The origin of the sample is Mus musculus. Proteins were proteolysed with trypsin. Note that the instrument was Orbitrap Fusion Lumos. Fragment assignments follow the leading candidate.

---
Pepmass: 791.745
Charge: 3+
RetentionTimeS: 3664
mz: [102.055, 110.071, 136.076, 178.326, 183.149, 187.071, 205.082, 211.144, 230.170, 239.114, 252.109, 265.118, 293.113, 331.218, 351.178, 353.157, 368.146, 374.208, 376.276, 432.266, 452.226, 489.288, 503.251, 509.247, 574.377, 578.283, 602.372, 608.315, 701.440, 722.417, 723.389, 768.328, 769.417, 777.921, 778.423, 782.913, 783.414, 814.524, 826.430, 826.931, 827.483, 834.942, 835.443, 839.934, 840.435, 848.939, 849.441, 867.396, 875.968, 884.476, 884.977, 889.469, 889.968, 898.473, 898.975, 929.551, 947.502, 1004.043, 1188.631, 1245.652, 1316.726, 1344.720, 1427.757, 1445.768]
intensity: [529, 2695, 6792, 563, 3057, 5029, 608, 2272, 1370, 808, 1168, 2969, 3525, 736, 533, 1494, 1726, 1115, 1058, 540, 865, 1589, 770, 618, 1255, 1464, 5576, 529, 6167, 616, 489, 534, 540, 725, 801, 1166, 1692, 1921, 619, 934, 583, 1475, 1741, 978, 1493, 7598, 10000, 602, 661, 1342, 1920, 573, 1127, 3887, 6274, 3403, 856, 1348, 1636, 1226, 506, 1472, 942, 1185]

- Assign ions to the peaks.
  y2	205.08
y3	368.15
y5	578.28
b1	331.22
b2	432.27
b3	489.29
b4	602.37
b5	701.44
b6	814.52
b7	929.55
b10	1188.63
b11	1245.65
b12	1344.72
b13	1445.77
b15^2	848.94
b16^2	898.47
y2-18	187.07
b13-18	1427.76
b14-18^2	782.91
b15-18^2	839.93
b16-18^2	889.47
b16-17^2	889.97
a4	574.38
a12	1316.73
internal PI-28	183.15
internal PI	211.14
internal TH	239.11
internal HN	252.11
internal YE-28	265.12
internal YE	293.11
internal HNV	351.18
internal THN	353.16
internal PIY	374.21
internal VTHN	452.23
internal PIYE	503.25
E immonium	102.06
H immonium	110.07
Y immonium	136.08
tag ion	230.17
b14-18^2 M+1	783.41
b15-18^2 M+1	840.44
b15^2 M+1	849.44
b16^2 M+1	898.98

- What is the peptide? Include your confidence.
  [+229.1629]-TTGIVLDSGDGVTHNVPIYEG
Match confidence: 99%

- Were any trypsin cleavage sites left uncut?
  No missed cleavages.

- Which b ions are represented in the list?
  b1, b2, b3, b4, b5, b6, b7, b10, b11, b12, b13, b15 and b16.

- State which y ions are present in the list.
  y2, y3 and y5.

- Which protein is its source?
  Actin, alpha skeletal muscle (Acta1, P68134), residues 150 to 170; the same sequence is also encoded elsewhere (other genes: 4).